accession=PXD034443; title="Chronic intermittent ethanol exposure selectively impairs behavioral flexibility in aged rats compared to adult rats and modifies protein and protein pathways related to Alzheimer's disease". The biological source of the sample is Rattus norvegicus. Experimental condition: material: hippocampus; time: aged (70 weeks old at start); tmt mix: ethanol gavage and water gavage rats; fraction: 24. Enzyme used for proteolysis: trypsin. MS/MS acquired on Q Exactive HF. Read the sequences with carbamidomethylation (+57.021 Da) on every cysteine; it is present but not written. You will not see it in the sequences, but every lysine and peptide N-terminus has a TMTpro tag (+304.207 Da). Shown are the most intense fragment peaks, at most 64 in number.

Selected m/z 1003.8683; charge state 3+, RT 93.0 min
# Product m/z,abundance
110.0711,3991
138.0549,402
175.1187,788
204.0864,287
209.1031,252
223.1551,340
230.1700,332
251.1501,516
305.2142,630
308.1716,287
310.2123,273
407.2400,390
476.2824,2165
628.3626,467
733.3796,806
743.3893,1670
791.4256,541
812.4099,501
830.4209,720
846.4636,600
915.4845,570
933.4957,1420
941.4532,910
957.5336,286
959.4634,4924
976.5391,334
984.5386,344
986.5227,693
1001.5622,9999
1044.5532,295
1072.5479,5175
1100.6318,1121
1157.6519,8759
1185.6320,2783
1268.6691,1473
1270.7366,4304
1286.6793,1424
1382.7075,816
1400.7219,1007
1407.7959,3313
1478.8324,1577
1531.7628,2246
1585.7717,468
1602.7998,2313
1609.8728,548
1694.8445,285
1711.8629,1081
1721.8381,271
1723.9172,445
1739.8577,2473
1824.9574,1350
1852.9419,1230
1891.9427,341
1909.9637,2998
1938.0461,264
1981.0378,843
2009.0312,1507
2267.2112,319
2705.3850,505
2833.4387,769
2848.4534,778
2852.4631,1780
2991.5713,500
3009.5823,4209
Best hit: PPEDSEIITNMAHLGVPIVTDSTLR - near certain
Calculated mass: 3008.5813 Da | Share of listed intensity explained: 90% | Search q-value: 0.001 | Source protein: Syntaxin-binding protein 1 (Stxbp1, P61765) | Protein positions: 433-457 | Neutral mass: 3008.583 Da | Stretches of unproven order: P1-E3, P17-I18, V19-D21, S22-L24
Peak labels: 1001.5622 (y9), 1157.6519 (y11), 1072.5479 (b7), 959.4634 (b6), 1270.7366 (y12), 3009.5823 (parent), 110.0711 (imm. H), 1407.7959 (y13), 1909.9637 (b15), 1185.6320 (b8), 1739.8577 (b13), 1602.7998 (b12), 1531.7628 (b11), 476.2824 (y4), 743.3893 (b4), 1478.8324 (y14), 2009.0312 (b16), 1268.6691 (b9-18), 1286.6793 (b9), 1824.9574 (y17), 1852.9419 (b14), 1100.6318 (y10), 1711.8629 (a13), 1400.7219 (b10), 941.4532 (b6-18), 1981.0378 (a16), 1382.7075 (b10-18), 175.1187 (y1), 830.4209 (b5), 305.2142 (intact tag), 1609.8728 (y15), 791.4256 (y7), 251.1501 (int(HL)), 2705.3850 (b23-17), 812.4099 (b5-18), 1585.7717 (b12-17), 628.3626 (b3), 1723.9172 (y16), 407.2400 (int(HLGV)), 984.5386 (y9-17), 1891.9427 (b15-18), 223.1551 (int(HL-28)), 2267.2112 (y21), 1044.5532 (a7), 308.1716 (int(HLG)), 310.2123 (int(VPI)), 1721.8381 (b13-18), 1938.0461 (y18), 209.1031 (int(AH))